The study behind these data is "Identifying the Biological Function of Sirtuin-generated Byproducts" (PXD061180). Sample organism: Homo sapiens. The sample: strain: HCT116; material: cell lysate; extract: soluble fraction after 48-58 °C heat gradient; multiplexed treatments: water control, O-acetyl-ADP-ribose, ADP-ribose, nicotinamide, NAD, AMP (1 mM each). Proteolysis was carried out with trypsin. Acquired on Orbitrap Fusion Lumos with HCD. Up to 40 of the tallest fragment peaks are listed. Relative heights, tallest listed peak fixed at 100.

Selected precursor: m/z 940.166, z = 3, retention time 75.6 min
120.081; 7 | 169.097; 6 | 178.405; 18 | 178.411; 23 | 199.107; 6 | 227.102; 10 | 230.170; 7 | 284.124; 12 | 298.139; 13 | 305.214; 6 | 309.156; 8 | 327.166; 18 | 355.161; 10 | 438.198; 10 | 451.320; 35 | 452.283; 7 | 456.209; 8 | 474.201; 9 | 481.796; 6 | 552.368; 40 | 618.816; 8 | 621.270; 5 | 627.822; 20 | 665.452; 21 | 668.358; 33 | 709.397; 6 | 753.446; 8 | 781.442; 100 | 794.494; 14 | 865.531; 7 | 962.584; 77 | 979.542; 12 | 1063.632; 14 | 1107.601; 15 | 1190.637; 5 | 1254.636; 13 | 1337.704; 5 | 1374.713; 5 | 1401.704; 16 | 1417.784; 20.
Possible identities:
1. [TMTpro]-FSELPTQM[Oxidation]FPEGATPAEITK[TMTpro] (99%)
Modifications: a TMTpro tag on the N-terminus, oxidation on M8 and a TMTpro tag on K20 | Bond coverage: 14 of 19 | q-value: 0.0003 | Protein match: Protein AAR2 homolog (AAR2, Q9Y312) | Position in protein: 208-227 | Protein's organism: Homo sapiens | Neutral mass: 2817.476 Da | Order not fixed by the main ion series: S2-E3, P5-T6, P10-A13
Peaks accounted for: 781.442: b4; 962.584: y6; 552.368: y2; 451.320: y1; 668.358: b3; 665.452: y3; 1417.784: y11; 327.166: PTQ internal; 1401.704: b9; 1107.601: b7; 1063.632: y7; 794.494: y4; 1254.636: b8; 298.139: PAE internal; 284.124: PEG internal; 979.542: b6; 355.161: PEGA internal; 227.102: PE internal; 474.201: PTQM[Oxidation] internal; 309.156: PTQ-H2O internal; 753.446: a4; 456.209: PEGAT internal; 452.283: b1; 120.081: imm. F; 865.531: y5; 481.796: y6^2+; 199.107: PT internal; 169.097: PA internal; 305.214: whole tag; 709.397: y11^2+; 1337.704: b9-CH4SO; 1190.637: b8-CH4SO; 621.270: PTQM[Oxidation]F internal